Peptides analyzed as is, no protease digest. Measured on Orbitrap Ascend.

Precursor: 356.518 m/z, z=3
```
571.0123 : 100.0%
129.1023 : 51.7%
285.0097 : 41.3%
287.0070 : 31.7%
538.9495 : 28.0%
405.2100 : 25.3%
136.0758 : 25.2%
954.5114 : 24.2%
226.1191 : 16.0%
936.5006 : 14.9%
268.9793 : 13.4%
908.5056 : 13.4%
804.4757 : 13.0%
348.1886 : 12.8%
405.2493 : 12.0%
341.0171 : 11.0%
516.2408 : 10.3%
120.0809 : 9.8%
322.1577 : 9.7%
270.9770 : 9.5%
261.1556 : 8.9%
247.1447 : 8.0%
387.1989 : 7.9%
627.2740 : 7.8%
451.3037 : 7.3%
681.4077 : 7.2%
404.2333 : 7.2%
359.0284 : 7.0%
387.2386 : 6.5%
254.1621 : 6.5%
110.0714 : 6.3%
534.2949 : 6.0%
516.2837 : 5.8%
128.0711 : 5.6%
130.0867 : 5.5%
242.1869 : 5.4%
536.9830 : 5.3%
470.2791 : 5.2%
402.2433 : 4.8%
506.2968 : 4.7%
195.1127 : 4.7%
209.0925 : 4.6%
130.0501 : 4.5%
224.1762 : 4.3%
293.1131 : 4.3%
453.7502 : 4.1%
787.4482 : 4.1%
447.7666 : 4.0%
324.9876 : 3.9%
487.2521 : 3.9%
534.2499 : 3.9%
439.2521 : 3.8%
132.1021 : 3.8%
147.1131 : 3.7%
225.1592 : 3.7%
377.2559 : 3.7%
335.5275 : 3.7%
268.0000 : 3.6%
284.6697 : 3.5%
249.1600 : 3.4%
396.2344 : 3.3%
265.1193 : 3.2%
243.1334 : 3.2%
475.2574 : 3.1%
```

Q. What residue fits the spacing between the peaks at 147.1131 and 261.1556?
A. For a gap of 114.0425, the match is asparagine (N), with residue mass 114.0429.

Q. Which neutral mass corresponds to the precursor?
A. 1066.532 Da, the result of (m/z minus 1.00728) times 3.

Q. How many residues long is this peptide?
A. It has 9 residues.

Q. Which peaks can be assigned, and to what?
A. 129.1023 -> y1-H2O, 130.0867 -> y1-NH3, 136.0758 -> imm(Y), 147.1131 -> y1, 224.1762 -> b2-H2O, 225.1592 -> b2-NH3, 242.1869 -> b2, 261.1556 -> y2, 348.1886 -> y3, 377.2559 -> a3, 387.1989 -> y4-H2O, 387.2386 -> b3-H2O, 405.2100 -> y4, 405.2493 -> b3, 506.2968 -> a4, 516.2408 -> y5-H2O, 516.2837 -> b4-H2O, 534.2499 -> y5, 534.2949 -> b4

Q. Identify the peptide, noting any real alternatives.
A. {"KLYEEGSNK": "99%"}

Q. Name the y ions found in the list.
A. y1, y2, y3, y4 and y5.

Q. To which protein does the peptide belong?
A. Proteasome subunit alpha type-3 (PSMA3, P25788), residues 57 to 65.

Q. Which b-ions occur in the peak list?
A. b2, b3 and b4.

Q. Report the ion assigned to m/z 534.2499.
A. The ion at m/z 534.2499 is y5, corresponding to the last 5 residues (EGSNK), charge 1+.